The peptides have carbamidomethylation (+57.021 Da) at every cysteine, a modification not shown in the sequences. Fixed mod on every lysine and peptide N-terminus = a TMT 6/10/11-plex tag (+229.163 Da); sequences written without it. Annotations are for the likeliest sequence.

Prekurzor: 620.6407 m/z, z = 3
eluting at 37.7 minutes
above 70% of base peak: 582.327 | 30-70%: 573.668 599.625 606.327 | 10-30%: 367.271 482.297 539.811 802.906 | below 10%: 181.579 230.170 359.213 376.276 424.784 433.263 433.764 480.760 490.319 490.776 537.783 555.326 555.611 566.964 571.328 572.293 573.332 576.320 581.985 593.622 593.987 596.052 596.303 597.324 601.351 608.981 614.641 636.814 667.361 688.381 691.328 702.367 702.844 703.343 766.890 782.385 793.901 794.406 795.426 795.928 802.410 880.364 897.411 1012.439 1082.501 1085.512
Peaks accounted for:
572.293 → b8-98^2
490.319 → y2
636.814 → b9-98^2
230.170 → whole tag
376.276 → y1
480.760 → b6^2
702.367 → y10-98^2
688.381 → y4-98
691.328 → b4
614.641 → p-18^3
601.351 → y3-18
359.213 → b1
537.783 → b7^2
Shortlist:
* EMSNLRNS[+79.9663]ENK, 0.90
Mods: phosphorylation on S8
Molecular formula: C67[13C]8H129N20[15N]2O28PS
Precursor mass error: -0.6 ppm
Explained intensity: 9%
Bonds covered: 6 of 10
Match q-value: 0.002
Protein's organism: Plasmodium falciparum
Precursor neutral mass: 1858.900 Da
Residues the ladder does not order: M2-N4, L5-R6, S8-E9

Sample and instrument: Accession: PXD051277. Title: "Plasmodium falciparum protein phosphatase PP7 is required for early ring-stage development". The biological source of the sample is Plasmodium falciparum 3D7. Recorded for this sample: strain: 3D7 DiCre PP7-HA:loxP; material: schizonts (saponin-lysed parasite pellet); medium: RPMI 1640 with Albumax II in human erythrocytes; extract: SMOAC phosphopeptide enrichment, basic reversed-phase fractionation; tmt channels: vehicle (DMSO) vs rapamycin-induced PP7 disruption, 5 each; fraction: fraction 4. Enzyme used for proteolysis: trypsin. Tandem mass spectra were obtained on Orbitrap Eclipse by means of CID fragmentation.